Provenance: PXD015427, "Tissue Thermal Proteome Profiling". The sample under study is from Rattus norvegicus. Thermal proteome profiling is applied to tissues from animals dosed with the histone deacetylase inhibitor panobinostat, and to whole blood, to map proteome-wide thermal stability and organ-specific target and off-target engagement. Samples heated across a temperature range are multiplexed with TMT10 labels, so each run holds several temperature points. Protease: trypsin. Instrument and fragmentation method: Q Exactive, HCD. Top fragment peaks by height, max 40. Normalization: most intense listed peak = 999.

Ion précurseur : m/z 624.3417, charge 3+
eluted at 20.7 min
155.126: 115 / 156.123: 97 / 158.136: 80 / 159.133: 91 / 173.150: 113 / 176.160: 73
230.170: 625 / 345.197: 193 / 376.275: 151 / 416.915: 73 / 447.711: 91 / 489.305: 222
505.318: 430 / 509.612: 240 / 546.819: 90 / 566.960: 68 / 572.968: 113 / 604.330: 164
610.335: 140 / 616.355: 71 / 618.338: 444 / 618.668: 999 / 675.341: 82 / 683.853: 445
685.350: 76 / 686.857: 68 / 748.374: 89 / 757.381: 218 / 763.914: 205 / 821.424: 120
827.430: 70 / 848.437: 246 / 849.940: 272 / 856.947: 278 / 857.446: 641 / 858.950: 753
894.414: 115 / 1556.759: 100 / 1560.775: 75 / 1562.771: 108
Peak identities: 618.67 is precursor-NH3³⁺; 230.17 is tag ion; 683.85 is b7²⁺; 618.34 is precursor-H2O³⁺; 505.32 is y2; 509.61 is y8³⁺; 489.31 is y4²⁺; 763.91 is y8²⁺; 345.20 is b1; 376.28 is y1; 894.41 is b5; 447.71 is b5²⁺; 546.82 is y5²⁺; 748.37 is b8²⁺; 675.34 is b7-NH3²⁺; 416.92 is y6³⁺; 616.36 is y6-NH3²⁺
Possible sequences: {"(+229.16)-DYDRDK(+229.16)DEK(+229.16)": "99%"}
Calculated monoisotopic mass: 1870.0041 Da
Error: -0.4 ppm
Intensity explained: 53%
Bond coverage: 6 of 8
Precursor neutral mass: 1870.003 Da
Residues the ladder does not order: Y2-D3, K6-D7